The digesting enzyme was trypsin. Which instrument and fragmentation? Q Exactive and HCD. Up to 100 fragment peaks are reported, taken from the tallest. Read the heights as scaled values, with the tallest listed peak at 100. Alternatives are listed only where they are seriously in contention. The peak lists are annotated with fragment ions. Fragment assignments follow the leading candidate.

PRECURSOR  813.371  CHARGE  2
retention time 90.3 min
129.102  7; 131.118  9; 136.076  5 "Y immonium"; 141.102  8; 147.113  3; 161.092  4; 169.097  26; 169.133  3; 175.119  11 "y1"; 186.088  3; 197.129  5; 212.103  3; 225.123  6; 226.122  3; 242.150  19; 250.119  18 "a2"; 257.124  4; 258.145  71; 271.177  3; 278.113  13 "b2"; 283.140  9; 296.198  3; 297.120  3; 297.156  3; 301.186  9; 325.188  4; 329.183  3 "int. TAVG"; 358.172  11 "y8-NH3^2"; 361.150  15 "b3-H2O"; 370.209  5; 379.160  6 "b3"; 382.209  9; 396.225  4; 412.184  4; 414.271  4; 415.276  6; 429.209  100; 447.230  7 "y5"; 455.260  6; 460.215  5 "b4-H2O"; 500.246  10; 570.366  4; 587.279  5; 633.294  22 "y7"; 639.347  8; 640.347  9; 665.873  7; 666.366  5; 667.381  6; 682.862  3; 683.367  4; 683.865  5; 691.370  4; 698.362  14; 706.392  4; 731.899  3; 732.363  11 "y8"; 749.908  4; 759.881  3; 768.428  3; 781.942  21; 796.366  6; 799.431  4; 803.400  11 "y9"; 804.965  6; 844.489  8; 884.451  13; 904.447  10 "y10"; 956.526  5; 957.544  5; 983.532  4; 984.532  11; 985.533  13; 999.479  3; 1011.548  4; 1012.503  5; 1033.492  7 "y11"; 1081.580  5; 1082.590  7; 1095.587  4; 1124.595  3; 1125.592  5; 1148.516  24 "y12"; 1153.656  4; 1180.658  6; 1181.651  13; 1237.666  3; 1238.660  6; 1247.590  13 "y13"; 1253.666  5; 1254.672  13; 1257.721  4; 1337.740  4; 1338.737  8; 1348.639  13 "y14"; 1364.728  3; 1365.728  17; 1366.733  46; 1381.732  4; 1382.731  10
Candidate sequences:
- NYTVDETAVGEGGSAR: confident
Mods: none | Elemental formula: C66H104N20O28 | Monoisotopic mass: 1624.7329 Da | Bonds covered: 10 of 15 | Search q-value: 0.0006 | Termini: one end was not made by the enzyme